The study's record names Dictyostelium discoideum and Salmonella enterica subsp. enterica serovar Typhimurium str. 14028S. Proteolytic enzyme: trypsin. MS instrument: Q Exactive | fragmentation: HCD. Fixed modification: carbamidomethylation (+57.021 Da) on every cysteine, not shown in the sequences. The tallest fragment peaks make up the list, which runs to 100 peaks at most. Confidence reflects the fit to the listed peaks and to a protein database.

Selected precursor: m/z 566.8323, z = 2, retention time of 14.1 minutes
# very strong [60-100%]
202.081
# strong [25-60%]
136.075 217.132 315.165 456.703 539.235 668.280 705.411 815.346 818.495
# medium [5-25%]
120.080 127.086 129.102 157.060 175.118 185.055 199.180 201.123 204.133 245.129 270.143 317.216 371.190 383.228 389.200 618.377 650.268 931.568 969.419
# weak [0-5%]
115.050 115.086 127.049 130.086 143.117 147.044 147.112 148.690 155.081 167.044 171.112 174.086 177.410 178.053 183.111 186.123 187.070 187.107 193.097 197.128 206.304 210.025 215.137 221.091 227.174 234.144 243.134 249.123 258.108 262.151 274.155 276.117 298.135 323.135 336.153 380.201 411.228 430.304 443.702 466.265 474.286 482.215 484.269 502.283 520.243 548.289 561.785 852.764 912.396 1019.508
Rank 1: SNLLSSTIIGK
ID confidence: 0.99
PTMs: none | Elemental formula: C49H89N13O17 | Residues whose order the peaks leave open: S1-N2, S6-T7
Fragment matches: 129.102 = y1-H2O | 130.086 = y1-NH3 | 147.112 = y1 | 174.086 = a2 | 185.055 = b2-NH3 | 186.123 = y2-H2O | 187.107 = y2-NH3 | 202.081 = b2 | 204.133 = y2 | 258.108 = SST-H2O internal | 276.117 = SST internal | 298.135 = b3-NH3 | 315.165 = b3 | 317.216 = y3 | 389.200 = LSST internal | 430.304 = y4 | 618.377 = y6 | 705.411 = y7 | 818.495 = y8
Likely interfering peptide: YGPFEGFCR/2 at m/z 566.75, with 175.118 = y1 | 221.091 = b2 | 482.215 = y3 | 539.235 = y4 | 668.280 = y5 | 815.346 = y6 | 912.396 = y7 | 969.419 = y8